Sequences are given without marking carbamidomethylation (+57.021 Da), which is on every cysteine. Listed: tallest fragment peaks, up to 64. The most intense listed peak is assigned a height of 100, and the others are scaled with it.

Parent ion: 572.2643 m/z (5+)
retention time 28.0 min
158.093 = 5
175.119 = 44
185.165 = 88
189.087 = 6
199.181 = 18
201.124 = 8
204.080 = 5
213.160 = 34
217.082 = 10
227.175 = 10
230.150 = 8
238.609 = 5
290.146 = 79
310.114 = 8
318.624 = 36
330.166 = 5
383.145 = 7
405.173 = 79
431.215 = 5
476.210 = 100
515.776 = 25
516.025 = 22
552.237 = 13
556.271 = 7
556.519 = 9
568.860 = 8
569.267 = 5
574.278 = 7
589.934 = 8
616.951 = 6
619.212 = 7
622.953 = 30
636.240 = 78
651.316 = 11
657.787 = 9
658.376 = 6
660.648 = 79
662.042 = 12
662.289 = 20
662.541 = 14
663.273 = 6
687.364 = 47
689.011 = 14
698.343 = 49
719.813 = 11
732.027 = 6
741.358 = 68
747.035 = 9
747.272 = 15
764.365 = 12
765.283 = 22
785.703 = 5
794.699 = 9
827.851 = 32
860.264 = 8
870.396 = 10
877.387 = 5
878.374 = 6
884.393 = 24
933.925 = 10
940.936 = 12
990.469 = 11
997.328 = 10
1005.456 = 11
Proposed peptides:
  LVTDLTKVHTECCHGDLLECADDR (0.90)
Modifications: only the fixed ones | Elemental formula: C116H189N35O43S3 | Calculated monoisotopic mass: 2856.2841 Da | Share of listed intensity explained: 70%
Matched peaks:
158.093 y(1)-NH3
175.119 y(1)
185.165 a(2)
189.087 int. TD-CO
199.181 int. LL-CO
201.124 int. VT
213.160 b(2)
217.082 int. TD
227.175 int. LL
230.150 int. TK
238.609 y(4)++
290.146 y(2)
310.114 y(5)-NH3++
318.624 y(5)++
330.166 int. TDL
383.145 y(6)++
405.173 y(3)
431.215 int. TDLT
476.210 y(4)
568.860 p-NH3^5
619.212 y(5)-NH3
622.953 b(16)+++
636.240 y(5)
660.648 b(17)+++
698.343 b(18)+++
741.358 b(19)+++
747.272 y(6)-H2O
765.283 y(6)
794.699 b(20)+++
878.374 y(7)
933.925 b(16)++
990.469 b(17)++

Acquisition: Sample conditions: material: plasma. Cleavage enzyme: trypsin. Fragmentation was done with HCD.